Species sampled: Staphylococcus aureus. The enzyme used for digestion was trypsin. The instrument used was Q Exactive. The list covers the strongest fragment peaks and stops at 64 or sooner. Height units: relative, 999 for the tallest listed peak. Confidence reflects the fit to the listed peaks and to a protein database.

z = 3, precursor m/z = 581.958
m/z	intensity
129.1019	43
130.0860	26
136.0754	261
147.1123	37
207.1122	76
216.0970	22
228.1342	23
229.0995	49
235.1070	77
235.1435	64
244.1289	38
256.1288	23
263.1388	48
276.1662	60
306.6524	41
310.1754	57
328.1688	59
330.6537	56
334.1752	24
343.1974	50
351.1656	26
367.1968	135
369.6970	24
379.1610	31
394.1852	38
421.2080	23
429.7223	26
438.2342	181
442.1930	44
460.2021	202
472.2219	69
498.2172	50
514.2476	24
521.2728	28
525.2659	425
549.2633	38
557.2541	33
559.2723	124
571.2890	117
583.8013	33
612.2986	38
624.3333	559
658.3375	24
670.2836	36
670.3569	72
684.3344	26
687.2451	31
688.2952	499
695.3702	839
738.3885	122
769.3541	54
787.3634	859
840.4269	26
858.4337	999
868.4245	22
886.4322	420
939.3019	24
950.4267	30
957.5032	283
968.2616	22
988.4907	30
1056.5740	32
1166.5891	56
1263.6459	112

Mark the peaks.
129.10: y1-H2O; 130.09: y1-NH3; 136.08: immonium Y; 147.11: y1; 207.11: internal-YA-CO; 216.10: internal-SAG; 229.10: internal-PM; 235.11: internal-YA; 244.13: internal-KD; 263.14: y5 2+; 310.18: y2; 328.17: internal-PMV; 334.18: internal-VYA; 367.20: y3; 379.16: internal-SAGY; 394.19: b7 2+; 421.21: y4-NH3; 429.72: y8 2+; 438.23: y4; 442.19: b4-H2O; 460.20: b4; 472.22: internal-KDPM; 525.27: y5; 557.25: b5; 624.33: y6; 670.28: b6-H2O; 688.30: b6; 695.37: y7; 769.35: b7-H2O; 787.36: b7; 840.43: y8-H2O; 858.43: y8; 868.42: b8-H2O; 886.43: b8; 957.50: y9; 1056.57: y10

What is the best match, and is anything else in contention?
SEKDPMVVYAVSAGYK
ID confidence: 0.99

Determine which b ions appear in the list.
b4, b5, b6, b7 and b8.

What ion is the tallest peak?
At m/z 858.4337: y8, corresponding to the last 8 residues (YAVSAGYK), charge 1+.

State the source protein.
Probable quinol oxidase subunit 2 (qoxA, Q99V36), residues 114 to 129.

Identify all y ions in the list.
y1, y2, y3, y4, y5, y6, y7, y8, y9 and y10.